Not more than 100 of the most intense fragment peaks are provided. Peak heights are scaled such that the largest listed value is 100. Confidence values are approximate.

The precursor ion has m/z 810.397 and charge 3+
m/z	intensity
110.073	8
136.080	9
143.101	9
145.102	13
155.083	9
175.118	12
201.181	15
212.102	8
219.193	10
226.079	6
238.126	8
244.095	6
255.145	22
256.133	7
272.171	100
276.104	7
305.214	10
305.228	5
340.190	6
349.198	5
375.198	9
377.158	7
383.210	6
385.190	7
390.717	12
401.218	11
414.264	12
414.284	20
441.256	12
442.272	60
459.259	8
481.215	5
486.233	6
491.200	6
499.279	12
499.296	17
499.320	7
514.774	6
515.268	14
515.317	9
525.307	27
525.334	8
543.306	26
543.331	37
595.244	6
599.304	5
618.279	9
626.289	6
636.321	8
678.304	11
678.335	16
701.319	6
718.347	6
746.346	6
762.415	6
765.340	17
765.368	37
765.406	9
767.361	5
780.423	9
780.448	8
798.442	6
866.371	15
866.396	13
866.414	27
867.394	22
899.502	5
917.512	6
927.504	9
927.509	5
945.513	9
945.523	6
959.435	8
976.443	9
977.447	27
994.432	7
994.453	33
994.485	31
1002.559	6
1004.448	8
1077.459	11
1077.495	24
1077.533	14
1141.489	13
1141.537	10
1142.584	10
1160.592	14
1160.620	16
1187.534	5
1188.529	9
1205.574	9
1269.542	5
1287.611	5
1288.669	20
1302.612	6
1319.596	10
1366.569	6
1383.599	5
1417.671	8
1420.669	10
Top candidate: (itraq8)-HTPGTFTNQM(ox)QTSYNEPR
Estimated confidence: confident, 99%
Molecular formula: C96[13C]7H157N30[15N]O35S | Bonds covered: 13 of 17 | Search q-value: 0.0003 | Order taken from the database: T2-G4, S13-N15
Identified fragments: y1 175.12 | y2 272.17 | y3 401.22 | y6 765.34 | y7 866.40 | y8 994.45 | y9 1141.49 | y10 1269.54 | y11 1383.60 | b1 442.27 | b4^2+ 349.20 | b5 798.44 | b6 945.51 | b8 1160.59 | b9 1288.67 | b10^2+ 718.35 | y2-NH3 255.15 | y3-H2O 383.21 | y8-H2O 976.44 | y8-NH3 977.45 | y9-CH4SO 1077.50 | y11-CH4SO 1319.60 | y11-NH3 1366.57 | b2-H2O 525.31 | b4-H2O^2+ 340.19 | b5-H2O 780.42 | b5-H2O^2+ 390.72 | b6-H2O 927.50 | b7-H2O^2+ 514.77 | b8-H2O 1142.58 | b9-NH3^2+ 636.32 | b10-H2O 1417.67 | a1 414.28 | a2 515.32 | a6 917.51 | internal-PG 155.08 | Imm-H 110.07 | tag ion 305.21

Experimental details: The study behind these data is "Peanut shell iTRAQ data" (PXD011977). Sample source (organism): Arachis hypogaea. Proteolysis: trypsin. Run on TripleTOF 5600.